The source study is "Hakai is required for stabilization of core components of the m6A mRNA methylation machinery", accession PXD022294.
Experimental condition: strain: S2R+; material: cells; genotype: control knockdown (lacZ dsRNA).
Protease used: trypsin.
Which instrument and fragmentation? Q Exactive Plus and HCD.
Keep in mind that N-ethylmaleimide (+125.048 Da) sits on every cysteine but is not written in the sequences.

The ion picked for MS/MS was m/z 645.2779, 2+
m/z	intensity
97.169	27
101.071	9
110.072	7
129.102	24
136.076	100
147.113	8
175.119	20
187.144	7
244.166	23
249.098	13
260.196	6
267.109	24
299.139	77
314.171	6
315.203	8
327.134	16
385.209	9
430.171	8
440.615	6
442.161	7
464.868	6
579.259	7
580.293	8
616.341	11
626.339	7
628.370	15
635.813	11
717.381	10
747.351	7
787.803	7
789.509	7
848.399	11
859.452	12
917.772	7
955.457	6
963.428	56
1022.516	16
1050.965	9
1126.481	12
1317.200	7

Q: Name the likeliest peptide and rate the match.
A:
* YYDTSEDTAPK	0.99

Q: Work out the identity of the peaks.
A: y1 = 147.11; y2 = 244.17; y3 = 315.20; y7 = 747.35; y8 = 848.40; y9 = 963.43; y10 = 1126.48; b2 = 327.13; b3 = 442.16; y1-H2O = 129.10; a2 = 299.14; imm Y = 136.08
Probable second peptide in the scan: EHYAAAEIQEK [z=2] - b2 = 267.11; b3 = 430.17; y6 = 717.38; y8 = 859.45; y9 = 1022.52